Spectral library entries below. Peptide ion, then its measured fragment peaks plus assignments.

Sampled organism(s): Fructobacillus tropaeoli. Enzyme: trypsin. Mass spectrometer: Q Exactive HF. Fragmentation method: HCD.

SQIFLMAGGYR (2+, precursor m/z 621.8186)
56.050, 356 / 60.045, 2068 = a1 / 70.066, 2281 / 72.081, 2180 / 84.045, 540 = imm Q-17 / 84.081, 947 / 86.097, 5718 = imm L/I / 87.056, 545 / 101.071, 751 = imm Q / 102.055, 313
105.066, 3442 / 110.072, 990 / 120.081, 1199 = imm F / 129.066, 311 = internal AG / 129.102, 1157 / 136.075, 1218 = imm Y / 147.113, 566 / 157.133, 467 / 158.092, 308 = y1-17 / 173.129, 361
175.118, 1033 = y1 / 181.061, 1288 / 185.128, 460 / 188.104, 366 = a2 / 199.071, 743 = b2-17 / 201.125, 345 / 216.097, 10000 = b2 / 216.121, 319 / 233.165, 781 = internal IF-28 / 240.133, 403
261.159, 808 = internal IF / 284.160, 472 / 303.735, 1354 / 312.153, 418 = b3-17 / 329.180, 1537 = b3 / 452.224, 1049 = y4 / 523.262, 1345 = y5 / 654.303, 1790 = y6 / 767.385, 842 = y7 / 914.455, 380 = y8
Estimated probability: 99%

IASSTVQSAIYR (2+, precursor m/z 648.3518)
69.071, 342 / 70.066, 1010 / 72.081, 1809 = imm V / 74.061, 546 = imm T / 84.045, 230 = imm Q-17 / 86.097, 10000 = imm L/I / 136.076, 455 = imm Y / 141.102, 331 / 157.061, 228 / 157.134, 4094 = a2
159.077, 397 = internal AS / 169.097, 312 / 173.128, 278 = internal TV-28 / 175.119, 1609 = y1 / 185.129, 3997 = b2 / 185.165, 338 / 199.180, 273 / 201.124, 246 = internal TV / 212.636, 616 / 212.662, 817
216.098, 278 = internal QS / 228.134, 259 = internal VQ / 240.098, 267 / 244.092, 329 / 254.150, 265 = b3-18 / 258.108, 848 / 272.160, 753 = b3 / 303.713, 250 / 311.134, 264 / 311.171, 231
321.155, 246 = y2-17 / 329.145, 329 / 338.182, 873 = y2 / 341.181, 285 = b4-18 / 357.177, 321 / 451.263, 342 = y3 / 522.302, 492 = y4 / 609.335, 1426 = y5 / 737.393, 1510 = y6 / 836.456, 367 = y7
Estimated probability: 99%